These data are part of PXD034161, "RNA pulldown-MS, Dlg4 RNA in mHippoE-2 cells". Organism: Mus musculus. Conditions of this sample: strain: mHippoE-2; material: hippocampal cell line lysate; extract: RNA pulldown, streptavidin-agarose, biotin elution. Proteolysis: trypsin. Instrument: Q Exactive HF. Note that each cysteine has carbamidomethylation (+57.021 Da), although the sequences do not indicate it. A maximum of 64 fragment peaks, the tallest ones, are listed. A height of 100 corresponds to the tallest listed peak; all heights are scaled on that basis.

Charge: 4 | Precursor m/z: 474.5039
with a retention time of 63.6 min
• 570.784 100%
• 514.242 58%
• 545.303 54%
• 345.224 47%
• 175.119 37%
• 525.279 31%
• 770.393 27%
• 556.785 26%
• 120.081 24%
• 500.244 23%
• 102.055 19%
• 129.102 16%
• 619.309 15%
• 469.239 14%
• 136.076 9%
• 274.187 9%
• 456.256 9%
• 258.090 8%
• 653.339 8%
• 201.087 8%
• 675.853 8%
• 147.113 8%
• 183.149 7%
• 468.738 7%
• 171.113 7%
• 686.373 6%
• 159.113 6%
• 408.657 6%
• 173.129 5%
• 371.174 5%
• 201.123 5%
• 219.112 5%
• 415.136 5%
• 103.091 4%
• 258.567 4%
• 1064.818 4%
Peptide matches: {"LGPHIDHPCLPLAEAVR": 0.99}
PTMs: only the fixed ones
Elemental formula: C84H135N25O23S
Bond coverage: 9 of 16
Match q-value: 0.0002
Protein: E3 ubiquitin-protein ligase TRIM56 (Trim56, Q80VI1)
Organism: Mus musculus
Fragment matches:
• 570.784 100% <b(10) 2+>
• 514.242 58% <b(9) 2+>
• 545.303 54% <y(5)>
• 345.224 47% <y(3)>
• 175.119 37% <y(1)>
• 525.279 31% <?>
• 770.393 27% <b(7)>
• 556.785 26% <?>
• 120.081 24% <?>
• 500.244 23% <?>
• 102.055 19% <Imm-E>
• 129.102 16% <?>
• 619.309 15% <b(11) 2+>
• 469.239 14% <?>
• 136.076 9% <?>
• 274.187 9% <y(2)>
• 456.256 9% <y(4)-H2O>
• 258.090 8% <internal PC>
• 653.339 8% <?>
• 201.087 8% <internal AE>
• 675.853 8% <b(12) 2+>
• 147.113 8% <?>
• 183.149 7% <?>
• 468.738 7% <?>
• 171.113 7% <b(2)>
• 686.373 6% <?>
• 159.113 6% <?>
• 408.657 6% <?>
• 173.129 5% <?>
• 371.174 5% <internal PCL>
• 201.123 5% <?>
• 219.112 5% <?>
• 415.136 5% <?>
• 103.091 4% <?>
• 258.567 4% <?>
• 1064.818 4% <?>